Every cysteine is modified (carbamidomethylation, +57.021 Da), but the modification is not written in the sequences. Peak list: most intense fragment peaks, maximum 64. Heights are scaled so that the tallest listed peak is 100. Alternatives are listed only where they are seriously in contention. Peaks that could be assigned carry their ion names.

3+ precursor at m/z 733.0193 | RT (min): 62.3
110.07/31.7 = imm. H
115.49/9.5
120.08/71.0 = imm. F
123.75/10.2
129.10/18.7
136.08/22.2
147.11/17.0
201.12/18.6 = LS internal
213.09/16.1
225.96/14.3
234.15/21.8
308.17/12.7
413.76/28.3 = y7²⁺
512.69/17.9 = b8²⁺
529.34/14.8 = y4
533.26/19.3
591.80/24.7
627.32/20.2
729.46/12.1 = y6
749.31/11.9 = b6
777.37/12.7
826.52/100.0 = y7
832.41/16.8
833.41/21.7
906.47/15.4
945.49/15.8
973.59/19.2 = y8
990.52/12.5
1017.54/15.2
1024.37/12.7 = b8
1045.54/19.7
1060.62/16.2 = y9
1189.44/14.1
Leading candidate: QHPCPECDLSFPSLIQLR
Confidence: probable, 90%
Error: -4.3 ppm | Matched intensity: 50% | Backbone bonds with an ion: 7 of 17 | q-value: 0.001

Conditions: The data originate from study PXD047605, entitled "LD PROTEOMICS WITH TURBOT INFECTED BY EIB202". This one is from Scophthalmus maximus. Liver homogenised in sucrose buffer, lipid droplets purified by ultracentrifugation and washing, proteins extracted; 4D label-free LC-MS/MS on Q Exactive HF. Recorded for this sample: material: liver lipid droplets; time: 48 hours post-injection; treatment: PBS injection (control). Digestion protease: trypsin. Mass spectrometer Q Exactive HF, fragmentation HCD.